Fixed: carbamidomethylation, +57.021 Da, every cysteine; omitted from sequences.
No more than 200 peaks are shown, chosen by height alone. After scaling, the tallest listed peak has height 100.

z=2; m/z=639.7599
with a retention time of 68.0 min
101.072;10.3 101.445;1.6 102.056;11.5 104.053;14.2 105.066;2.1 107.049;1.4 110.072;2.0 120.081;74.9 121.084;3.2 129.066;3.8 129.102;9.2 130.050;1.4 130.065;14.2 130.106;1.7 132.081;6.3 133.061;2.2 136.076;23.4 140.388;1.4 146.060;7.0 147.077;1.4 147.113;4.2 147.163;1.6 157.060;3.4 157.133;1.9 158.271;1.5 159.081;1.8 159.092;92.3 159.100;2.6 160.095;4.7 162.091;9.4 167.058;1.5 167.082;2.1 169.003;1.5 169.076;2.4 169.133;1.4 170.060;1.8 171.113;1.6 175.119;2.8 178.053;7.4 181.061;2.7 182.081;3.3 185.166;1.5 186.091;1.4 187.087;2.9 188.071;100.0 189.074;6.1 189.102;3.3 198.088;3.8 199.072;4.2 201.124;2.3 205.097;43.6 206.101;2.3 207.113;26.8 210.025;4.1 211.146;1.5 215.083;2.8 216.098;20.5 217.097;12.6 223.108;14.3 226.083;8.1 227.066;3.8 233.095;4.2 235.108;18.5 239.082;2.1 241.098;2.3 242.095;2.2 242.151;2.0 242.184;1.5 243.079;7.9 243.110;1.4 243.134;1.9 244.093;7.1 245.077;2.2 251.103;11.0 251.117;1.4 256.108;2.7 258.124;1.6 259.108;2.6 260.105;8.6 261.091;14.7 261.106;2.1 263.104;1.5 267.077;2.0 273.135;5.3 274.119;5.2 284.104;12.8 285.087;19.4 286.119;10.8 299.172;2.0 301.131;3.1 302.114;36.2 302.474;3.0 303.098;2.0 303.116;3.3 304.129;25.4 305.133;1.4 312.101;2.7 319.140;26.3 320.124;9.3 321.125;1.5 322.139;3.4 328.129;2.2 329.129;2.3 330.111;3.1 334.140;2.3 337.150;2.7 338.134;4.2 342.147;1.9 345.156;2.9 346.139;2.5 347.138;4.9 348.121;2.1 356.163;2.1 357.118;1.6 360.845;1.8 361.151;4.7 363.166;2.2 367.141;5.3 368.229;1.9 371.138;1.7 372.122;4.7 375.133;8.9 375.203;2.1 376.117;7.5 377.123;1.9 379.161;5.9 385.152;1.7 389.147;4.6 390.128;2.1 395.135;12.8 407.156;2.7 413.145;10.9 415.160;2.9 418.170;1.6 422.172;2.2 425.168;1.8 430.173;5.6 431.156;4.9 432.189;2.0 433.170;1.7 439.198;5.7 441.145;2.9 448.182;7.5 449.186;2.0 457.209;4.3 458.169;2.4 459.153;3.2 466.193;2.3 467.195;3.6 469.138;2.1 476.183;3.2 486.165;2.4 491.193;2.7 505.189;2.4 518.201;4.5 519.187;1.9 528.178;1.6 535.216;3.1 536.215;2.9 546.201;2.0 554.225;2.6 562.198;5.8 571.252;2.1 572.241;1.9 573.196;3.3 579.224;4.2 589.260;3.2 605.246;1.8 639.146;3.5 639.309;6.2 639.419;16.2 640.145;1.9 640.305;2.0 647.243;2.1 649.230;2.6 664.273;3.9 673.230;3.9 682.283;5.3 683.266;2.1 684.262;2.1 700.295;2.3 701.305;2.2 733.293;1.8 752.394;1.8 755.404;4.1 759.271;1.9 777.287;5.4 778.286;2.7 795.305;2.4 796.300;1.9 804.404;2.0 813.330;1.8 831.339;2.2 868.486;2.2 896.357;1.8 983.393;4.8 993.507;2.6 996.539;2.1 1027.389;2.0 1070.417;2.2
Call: FSSYSQMENW - 99%
Modifications: none
Molecular formula: C57H75N13O19S
Calculated monoisotopic mass: 1277.5023 Da
Matched intensity: 54%
From protein: Plakophilin-1 (PKP1, Q13835)
Protein positions: 117-126
Taxon: Homo sapiens
Precursor neutral mass: 1277.505 Da
Specificity: one end was not made by the enzyme
Residues the ladder does not order: F1-S2, Y4-S5
Peak assignments: 205.097 [y1] | 319.140 [y2] | 448.182 [y3] | 579.224 [y4] | 235.108 [b2] | 322.139 [b3] | 572.241 [b5] | 700.295 [b6] | 831.339 [b7] | 187.087 [y1-H2O] | 301.131 [y2-H2O] | 302.114 [y2-NH3] | 430.173 [y3-H2O] | 431.156 [y3-NH3] | 562.198 [y4-NH3] | 777.287 [y6-NH3] | 1027.389 [y8-NH3] | 217.097 [b2-H2O] | 304.129 [b3-H2O] | 467.195 [b4-H2O] | 554.225 [b5-H2O] | 682.283 [b6-H2O] | 683.266 [b6-NH3] | 813.330 [b7-H2O] | 207.113 [a2] | 198.088 [int SQ-H2O] | 216.098 [int SQ] | 223.108 [int SY-CO] | 226.083 [int EN-H2O] | 233.095 [int ME-CO] | 243.079 [int ME-H2O] | 244.093 [int EN] | 251.103 [int SY] | 260.105 [int QM] | 261.091 [int ME] | 320.124 [int SSY-H2O] | 329.129 [int SQM-H2O] | 338.134 [int SSY] | 347.138 [int SQM] | 361.151 [int YSQ-H2O] | 371.138 [int QME-H2O] | 375.133 [int MEN] | 379.161 [int YSQ] | 389.147 [int QME] | 425.168 [int SSYS] | 466.193 [int SYSQ] | 476.183 [int SQME] | 101.072 [Q immonium] | 102.056 [E immonium] | 104.053 [M immonium] | 120.081 [F immonium] | 136.076 [Y immonium] | 159.092 [W immonium] | 121.084 [F immonium isotope] | 160.095 [W immonium isotope] | 206.101 [y1 isotope] | 261.106 [int QM isotope] | 303.116 [y2-NH3 isotope] | 305.133 [b3-H2O isotope] | 321.125 [int SSY-H2O isotope] | 449.186 [y3 isotope] | 701.305 [b6 isotope] | 778.286 [y6-NH3 isotope]

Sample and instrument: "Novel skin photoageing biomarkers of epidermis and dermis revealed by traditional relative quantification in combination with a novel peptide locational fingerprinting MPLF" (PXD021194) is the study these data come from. The sample was prepared from Homo sapiens. Sample conditions: material: skin epidermis. The sample was digested using trypsin. Acquisition details: instrument Q Exactive, fragmentation HCD.